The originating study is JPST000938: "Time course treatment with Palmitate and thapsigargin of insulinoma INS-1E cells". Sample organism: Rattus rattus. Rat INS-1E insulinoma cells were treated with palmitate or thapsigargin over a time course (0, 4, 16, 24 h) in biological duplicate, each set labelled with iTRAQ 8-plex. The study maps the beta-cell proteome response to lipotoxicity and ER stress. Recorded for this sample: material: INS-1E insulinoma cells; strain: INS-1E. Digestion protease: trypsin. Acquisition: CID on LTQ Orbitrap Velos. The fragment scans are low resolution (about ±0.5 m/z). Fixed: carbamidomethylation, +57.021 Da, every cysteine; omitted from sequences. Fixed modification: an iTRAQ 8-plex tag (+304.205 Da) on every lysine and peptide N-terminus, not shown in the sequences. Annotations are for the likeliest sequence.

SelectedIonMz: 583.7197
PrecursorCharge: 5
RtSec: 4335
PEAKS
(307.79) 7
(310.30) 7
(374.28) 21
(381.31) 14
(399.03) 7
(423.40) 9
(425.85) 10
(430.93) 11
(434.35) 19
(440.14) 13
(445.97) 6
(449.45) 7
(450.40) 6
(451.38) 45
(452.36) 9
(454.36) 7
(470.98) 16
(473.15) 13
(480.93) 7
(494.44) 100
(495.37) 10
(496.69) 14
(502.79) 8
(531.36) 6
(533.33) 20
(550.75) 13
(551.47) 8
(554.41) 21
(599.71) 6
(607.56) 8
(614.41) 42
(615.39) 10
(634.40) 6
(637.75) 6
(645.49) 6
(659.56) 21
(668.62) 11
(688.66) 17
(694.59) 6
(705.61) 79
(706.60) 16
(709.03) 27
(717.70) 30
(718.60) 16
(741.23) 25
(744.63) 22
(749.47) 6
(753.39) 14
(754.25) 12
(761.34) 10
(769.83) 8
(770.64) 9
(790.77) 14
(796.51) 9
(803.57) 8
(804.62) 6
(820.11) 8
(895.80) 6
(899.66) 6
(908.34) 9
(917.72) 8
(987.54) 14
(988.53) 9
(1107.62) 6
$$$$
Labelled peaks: 451.38 = y1+ +K; 614.41 = y2+ +Y; 307.79 = y2++; 761.34 = y3+ +M(ox); 381.31 = y3++; 445.97 = y4++ +E; 987.54 = y5+ +P; 494.44 = y5++; 607.56 = y7++ +IL; 705.61 = y9++ +PV; 741.23 = y10++ +A; 790.77 = y11++ +V; 895.80 = y13++ +PL; 533.33 = b2+ +EV; 634.40 = b3+ +T; 749.47 = b4+ +D; 753.39 = b11++; 908.34 = b14++ +PVI; 1107.62 = b7-H2O+; 709.03 = b10-H2O++; 744.63 = b11-H2O++; 434.35 = b1+ or y1-NH3+; 452.36 = y1+ 13C; 615.39 = y2+ 13C; 988.53 = y5+ 13C
Top hit: EVTDTQM(ox)PLVAPVILPEM(ox)YK
P(correct): 99%
PTMs: oxidation on M7 and oxidation on M18
Formula: C117[13C]14H216N28[15N]2O39S2
Mass error: -2.5 ppm
Matched intensity: 56%
Neutral mass: 2913.562 Da